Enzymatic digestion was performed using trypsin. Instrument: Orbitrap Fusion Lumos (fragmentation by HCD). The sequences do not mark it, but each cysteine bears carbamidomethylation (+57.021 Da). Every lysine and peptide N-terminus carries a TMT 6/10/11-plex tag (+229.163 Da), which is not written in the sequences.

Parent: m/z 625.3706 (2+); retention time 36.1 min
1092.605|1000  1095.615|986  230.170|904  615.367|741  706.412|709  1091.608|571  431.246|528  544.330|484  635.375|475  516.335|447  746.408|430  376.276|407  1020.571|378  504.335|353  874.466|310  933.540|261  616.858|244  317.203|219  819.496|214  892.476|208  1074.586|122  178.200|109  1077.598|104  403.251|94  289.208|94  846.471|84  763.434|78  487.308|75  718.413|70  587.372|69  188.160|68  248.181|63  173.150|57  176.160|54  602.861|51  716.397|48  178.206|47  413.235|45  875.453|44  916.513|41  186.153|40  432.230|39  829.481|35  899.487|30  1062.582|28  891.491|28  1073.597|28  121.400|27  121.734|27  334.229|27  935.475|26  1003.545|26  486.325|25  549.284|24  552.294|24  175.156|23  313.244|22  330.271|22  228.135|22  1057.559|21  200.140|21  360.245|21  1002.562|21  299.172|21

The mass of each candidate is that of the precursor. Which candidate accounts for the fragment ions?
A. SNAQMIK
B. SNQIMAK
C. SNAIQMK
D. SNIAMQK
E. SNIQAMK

Result: D, SNIAMQK. The number of matched b and y ions is 6 for A, 6 for B, 8 for C, 12 for D and 8 for E.

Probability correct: 0.99
What each peak is: y1+ (376.28), y2+ (504.34), y3+ (635.38), y4+ (706.41), y5+ (819.50), y6+ (933.54), b1+ (317.20), b2+ (431.25), b3+ (544.33), b4+ (615.37), b5+ (746.41), b6+ (874.47), y2-H2O+ (486.33), y2-NH3+ (487.31), y6-NH3+ (916.51), b2-H2O+ (413.24), a1+ (289.21), a2+ (403.25), a3+ (516.34), a4+ (587.37), a5+ (718.41), a6+ (846.47), precursor-NH3++ (616.86), int(NI-CO) (200.14), int(NI) (228.14), int(NIA) (299.17), whole tag (230.17)